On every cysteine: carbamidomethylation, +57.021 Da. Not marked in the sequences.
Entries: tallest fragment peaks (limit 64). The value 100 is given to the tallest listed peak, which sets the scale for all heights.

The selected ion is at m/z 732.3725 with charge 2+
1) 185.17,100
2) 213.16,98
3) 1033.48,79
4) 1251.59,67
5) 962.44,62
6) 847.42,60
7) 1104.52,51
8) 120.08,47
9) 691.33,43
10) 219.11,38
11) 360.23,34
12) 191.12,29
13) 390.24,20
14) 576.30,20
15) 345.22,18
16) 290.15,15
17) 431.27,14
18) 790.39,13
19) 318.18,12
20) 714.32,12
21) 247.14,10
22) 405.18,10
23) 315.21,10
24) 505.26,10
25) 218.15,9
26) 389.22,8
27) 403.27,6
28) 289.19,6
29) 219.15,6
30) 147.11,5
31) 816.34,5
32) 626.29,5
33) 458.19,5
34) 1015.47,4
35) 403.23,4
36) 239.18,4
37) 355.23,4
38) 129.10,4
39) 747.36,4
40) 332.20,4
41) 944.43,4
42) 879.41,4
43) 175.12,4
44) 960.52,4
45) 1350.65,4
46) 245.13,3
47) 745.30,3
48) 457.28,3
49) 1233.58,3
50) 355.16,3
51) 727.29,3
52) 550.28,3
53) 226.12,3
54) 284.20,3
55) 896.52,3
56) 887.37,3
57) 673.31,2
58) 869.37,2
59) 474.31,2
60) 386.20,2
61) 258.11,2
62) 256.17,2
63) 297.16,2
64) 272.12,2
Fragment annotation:
120.08 immonium F
129.10 y1-H2O
147.11 y1
185.17 a2
191.12 internal-FA-CO
213.16 b2
218.15 y2
219.11 internal-FA
219.15 internal-VF-CO
247.14 internal-VF
258.11 internal-AAD
272.12 internal-DGV
289.19 y3
290.15 internal-FAA
318.18 internal-VFA
360.23 b3
389.22 internal-VFAA
390.24 y4
403.27 a4
405.18 internal-FAAD
431.27 b4
505.26 y5
576.30 y6
626.29 y13^2+
673.31 y7-H2O
691.33 y7
790.39 y8
847.42 y9
944.43 y10-H2O
962.44 y10
1015.47 y11-H2O
1033.48 y11
1104.52 y12
1233.58 y13-H2O
1251.59 y13
1350.65 y14
Sequences that fit:
* IVFAADGVDADTAAK | confident
Formula: C64H102N16O23
Monoisotopic mass: 1462.7304 Da
Intensity explained: 88%
Backbone bonds with an ion: 14 of 14
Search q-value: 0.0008
Protein match: Plastocyanin (petE, P21697)
Species: Synechocystis sp.
Cleavage: one end was not made by the enzyme
Order not fixed by the main ion series: none

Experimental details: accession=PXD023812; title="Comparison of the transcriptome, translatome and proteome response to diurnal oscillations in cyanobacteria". The sample was obtained from Synechocystis sp. PCC 6803 substr. GT-I. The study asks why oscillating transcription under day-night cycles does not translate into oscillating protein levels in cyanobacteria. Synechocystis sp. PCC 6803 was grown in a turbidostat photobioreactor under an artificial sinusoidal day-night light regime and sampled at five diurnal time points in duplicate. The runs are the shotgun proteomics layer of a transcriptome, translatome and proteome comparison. Proteins were cut into peptides with trypsin. MS instrument: Q Exactive HF | fragmentation: HCD.